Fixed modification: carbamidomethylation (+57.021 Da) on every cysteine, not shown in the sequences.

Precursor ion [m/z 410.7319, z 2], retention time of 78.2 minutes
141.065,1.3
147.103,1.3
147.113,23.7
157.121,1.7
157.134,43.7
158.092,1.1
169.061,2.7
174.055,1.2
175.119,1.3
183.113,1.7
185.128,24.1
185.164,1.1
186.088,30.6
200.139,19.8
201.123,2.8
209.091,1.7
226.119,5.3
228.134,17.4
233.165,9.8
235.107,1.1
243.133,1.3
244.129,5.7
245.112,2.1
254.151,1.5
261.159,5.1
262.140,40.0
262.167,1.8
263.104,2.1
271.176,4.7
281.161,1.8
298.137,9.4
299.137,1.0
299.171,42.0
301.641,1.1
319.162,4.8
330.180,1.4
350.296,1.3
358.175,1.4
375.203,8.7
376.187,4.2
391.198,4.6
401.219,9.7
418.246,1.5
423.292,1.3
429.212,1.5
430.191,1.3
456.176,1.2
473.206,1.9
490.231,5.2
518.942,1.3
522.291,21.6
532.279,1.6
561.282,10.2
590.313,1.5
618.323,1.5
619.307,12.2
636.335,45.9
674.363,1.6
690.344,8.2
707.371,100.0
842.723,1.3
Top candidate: IANLFDK, tentative, 50% / LANLFDK, tentative, 50%
The sequence fits with Ile and with Leu.
Peak assignments, taking the likeliest candidate: y1 = 147.113 | a2 = 157.134 | internal AN-CO = 158.092 | b2 = 185.128 | internal AN = 186.088 | internal NL-CO = 200.139 | internal NL = 228.134 | internal LF-CO = 233.165 | internal FD-CO = 235.107 | y2-H2O = 244.129 | y2-NH3 = 245.112 | internal LF = 261.159 | y2 = 262.140 | internal FD = 263.104 | a3 = 271.176 | b3-H2O = 281.161 | b3 = 299.171 | internal NLF = 375.203 | internal LFD = 376.187 | y3-H2O = 391.198 | internal NLFD = 490.231 | y4 = 522.291 | y5-H2O = 618.323 | y5-NH3 = 619.307 | y5 = 636.335 | y6-NH3 = 690.344 | y6 = 707.371

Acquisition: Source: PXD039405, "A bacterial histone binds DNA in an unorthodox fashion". Conditions of this sample: organism: Bdellovibrio bacteriovorus; material: cells; extract: whole cell extract; method: Q Exactive, HCD, 120 min gradient. Proteolytic enzyme: trypsin. Which fragmentation method? HCD.